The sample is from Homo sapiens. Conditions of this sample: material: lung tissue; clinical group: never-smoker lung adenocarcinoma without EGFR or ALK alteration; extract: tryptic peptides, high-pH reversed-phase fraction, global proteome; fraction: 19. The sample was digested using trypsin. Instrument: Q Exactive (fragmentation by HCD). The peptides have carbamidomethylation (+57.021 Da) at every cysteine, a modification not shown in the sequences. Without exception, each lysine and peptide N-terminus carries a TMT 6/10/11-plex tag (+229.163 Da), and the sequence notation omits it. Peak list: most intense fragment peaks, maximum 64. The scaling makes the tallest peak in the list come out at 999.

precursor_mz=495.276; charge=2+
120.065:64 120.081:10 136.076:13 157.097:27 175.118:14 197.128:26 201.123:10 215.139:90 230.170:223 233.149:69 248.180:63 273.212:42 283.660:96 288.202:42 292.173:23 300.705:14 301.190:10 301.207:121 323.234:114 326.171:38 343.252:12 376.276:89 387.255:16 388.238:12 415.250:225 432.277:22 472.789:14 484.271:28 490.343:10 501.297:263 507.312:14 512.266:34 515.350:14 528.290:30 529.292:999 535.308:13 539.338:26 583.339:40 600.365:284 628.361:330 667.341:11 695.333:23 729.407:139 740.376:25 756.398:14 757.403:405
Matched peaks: {"y1": 120.065, "y2": 233.149, "b1": 301.207, "b2": 415.250, "b3": 529.292, "b4": 628.361, "b5": 757.403, "y2-18": 215.139, "b3-17": 512.266, "b5-17": 740.376, "a1": 273.212, "a2": 387.255, "a3": 501.297, "a4": 600.365, "a5": 729.407, "whole tag": 230.170}
Sequences that fit:
* ANNVELT (prob. 0.99)
Modified residues: only the fixed ones; Chemical formula: C39[13C]4H73N10[15N]O15; Monoisotopic mass: 988.5392 Da; Explained intensity: 79%; Bond coverage: 6 of 6; From protein: UPF0696 protein C11orf68 (C11orf68, Q9H3H3); Stretches of unproven order: none